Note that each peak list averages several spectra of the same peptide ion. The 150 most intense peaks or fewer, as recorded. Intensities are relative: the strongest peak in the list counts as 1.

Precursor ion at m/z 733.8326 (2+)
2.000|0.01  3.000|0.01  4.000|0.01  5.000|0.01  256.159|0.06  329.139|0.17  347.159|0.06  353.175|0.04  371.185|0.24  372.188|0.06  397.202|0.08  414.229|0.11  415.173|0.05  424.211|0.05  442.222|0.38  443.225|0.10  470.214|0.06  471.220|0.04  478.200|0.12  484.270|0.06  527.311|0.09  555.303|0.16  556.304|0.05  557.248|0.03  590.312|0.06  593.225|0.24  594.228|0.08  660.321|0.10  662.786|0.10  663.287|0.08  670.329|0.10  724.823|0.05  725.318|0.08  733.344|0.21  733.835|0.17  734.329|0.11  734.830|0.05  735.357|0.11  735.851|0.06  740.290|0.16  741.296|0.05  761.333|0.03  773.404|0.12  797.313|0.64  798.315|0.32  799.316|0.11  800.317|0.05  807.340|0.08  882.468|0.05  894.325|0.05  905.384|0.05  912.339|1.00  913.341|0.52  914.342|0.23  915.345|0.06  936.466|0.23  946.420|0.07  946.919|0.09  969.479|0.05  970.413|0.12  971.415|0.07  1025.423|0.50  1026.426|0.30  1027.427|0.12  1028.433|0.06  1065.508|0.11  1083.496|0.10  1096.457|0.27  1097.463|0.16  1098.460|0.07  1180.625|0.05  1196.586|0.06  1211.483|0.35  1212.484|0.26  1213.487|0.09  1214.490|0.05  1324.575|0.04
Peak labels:
347.16 → y(3)
478.20 → y(4)
593.23 → y(5)
740.29 → y(6)
797.31 → y(7)
912.34 → y(8)
1025.42 → y(9)
1096.46 → y(10)
1211.48 → y(11)
1324.58 → y(12)
662.79 → y(12)^2+
256.16 → b(3)
371.19 → b(4)
442.22 → b(5)
555.30 → b(6)
670.33 → b(7)
894.33 → y(8)-H2O
353.18 → b(4)-H2O
424.21 → b(5)-H2O
414.23 → a(5)
527.31 → a(6)
724.82 → prec-H2O^2+
415.17 → int(DALD)
372.19 → b(4) isotope
443.23 → b(5) isotope
556.30 → b(6) isotope
594.23 → y(5) isotope
663.29 → y(12)^2+ isotope
725.32 → prec-H2O^2+ isotope
741.30 → y(6) isotope
798.32 → y(7) isotope
799.32 → y(7) 2nd isotope
800.32 → y(7) 3rd isotope
913.34 → y(8) isotope
914.34 → y(8) 2nd isotope
915.35 → y(8) 3rd isotope
1026.43 → y(9) isotope
1027.43 → y(9) 2nd isotope
1028.43 → y(9) 3rd isotope
1097.46 → y(10) isotope
1098.46 → y(10) 2nd isotope
1212.48 → y(11) isotope
1213.49 → y(11) 2nd isotope
1214.49 → y(11) 3rd isotope
Peptide: AAIDALDGFDMDGR - firm, 99%
Modifications: none; Formula: C61H95N17O23S; Calculated mass: 1465.6507 Da; Share of listed intensity explained: 75%; Cleavages seen: 10 of 13; Order taken from the database: D12-R14

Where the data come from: Organism: Zea mays. Fragmentation | CID.